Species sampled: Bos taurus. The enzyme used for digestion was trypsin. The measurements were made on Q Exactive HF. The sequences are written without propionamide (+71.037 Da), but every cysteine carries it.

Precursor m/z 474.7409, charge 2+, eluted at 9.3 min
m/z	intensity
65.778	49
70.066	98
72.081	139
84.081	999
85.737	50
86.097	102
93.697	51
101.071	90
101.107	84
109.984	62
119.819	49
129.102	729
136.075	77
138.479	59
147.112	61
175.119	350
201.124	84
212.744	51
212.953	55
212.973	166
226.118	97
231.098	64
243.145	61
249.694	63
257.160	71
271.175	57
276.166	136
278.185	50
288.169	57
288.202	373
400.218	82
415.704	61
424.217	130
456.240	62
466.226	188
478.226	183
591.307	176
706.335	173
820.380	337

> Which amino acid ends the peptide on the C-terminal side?
Threonine [T].

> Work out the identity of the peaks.
imm. K-NH3 84.081
imm. L/I 86.097
a1 101.107
b2-NH3 226.118
b2 243.145
y2 276.166
precursor-NH3^2 466.226
y4 478.226
y5 591.307
y6 706.335
y7 820.380

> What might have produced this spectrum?
KNDLSDRT (very high, 99%)

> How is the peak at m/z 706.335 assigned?
m/z 706.335 represents y6, namely the last 6 residues (DLSDRT), charge 1+.

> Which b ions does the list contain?
b2.

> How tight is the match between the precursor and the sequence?
From the calculated m/z, 474.7409, an error of 0.0 ppm follows.